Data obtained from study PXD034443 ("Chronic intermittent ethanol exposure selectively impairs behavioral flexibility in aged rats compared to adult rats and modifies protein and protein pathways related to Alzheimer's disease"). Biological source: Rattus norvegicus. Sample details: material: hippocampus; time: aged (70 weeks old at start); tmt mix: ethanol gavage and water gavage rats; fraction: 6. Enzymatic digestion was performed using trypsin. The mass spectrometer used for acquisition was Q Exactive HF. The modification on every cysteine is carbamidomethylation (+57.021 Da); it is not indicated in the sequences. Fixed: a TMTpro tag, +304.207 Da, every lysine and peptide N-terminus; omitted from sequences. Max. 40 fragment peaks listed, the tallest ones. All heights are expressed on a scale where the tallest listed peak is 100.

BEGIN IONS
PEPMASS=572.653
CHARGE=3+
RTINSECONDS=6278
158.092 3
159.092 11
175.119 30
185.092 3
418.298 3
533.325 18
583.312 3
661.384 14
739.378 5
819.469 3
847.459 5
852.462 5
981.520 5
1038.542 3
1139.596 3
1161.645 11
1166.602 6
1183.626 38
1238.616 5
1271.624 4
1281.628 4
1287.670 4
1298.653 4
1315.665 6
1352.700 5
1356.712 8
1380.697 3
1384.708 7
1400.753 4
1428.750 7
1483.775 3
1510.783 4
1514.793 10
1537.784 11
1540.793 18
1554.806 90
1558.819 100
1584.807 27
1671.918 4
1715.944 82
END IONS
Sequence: none found
Precursor neutral mass: 1714.937 Da